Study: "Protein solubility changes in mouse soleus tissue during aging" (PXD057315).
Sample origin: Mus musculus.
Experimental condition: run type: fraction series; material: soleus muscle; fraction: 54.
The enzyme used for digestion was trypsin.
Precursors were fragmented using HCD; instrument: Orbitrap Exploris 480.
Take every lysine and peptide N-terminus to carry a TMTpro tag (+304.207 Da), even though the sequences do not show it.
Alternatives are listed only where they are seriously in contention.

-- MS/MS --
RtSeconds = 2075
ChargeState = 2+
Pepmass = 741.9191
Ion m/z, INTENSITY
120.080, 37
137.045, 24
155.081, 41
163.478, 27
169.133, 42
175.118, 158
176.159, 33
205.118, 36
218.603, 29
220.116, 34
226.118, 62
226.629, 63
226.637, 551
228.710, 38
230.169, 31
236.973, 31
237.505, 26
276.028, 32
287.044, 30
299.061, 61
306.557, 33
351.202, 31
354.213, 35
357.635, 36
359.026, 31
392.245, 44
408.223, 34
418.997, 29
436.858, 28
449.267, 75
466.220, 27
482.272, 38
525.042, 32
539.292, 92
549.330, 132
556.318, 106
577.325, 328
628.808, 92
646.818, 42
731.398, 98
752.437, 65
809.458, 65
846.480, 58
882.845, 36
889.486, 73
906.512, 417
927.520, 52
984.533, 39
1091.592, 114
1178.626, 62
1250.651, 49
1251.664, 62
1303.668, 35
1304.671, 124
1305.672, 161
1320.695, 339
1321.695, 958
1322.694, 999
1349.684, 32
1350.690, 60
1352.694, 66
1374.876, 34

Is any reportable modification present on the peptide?
No reportable modification.

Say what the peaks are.
y1 +R 175.118, y6 556.318, y8 +PV 752.437, y9 +G 809.458, y10 +P 906.512, y12 +GQ 1091.592, b1 +S 392.245, b2 +G 449.267, b3 +Q 577.325, b5 +PG 731.398, b7 +PV 927.520, b8 +G 984.533, y5-NH3 482.272, y6-NH3 539.292, y10-NH3 889.486, a3 549.330, GPA internal 226.118, PGPV internal 351.202, PGPVG internal 408.223

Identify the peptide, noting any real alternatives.
SGQPGPVGPAGVR - 0.99

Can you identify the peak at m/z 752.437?
mz=752.437; ion=y8; description=the last 8 residues (PVGPAGVR), charge 1+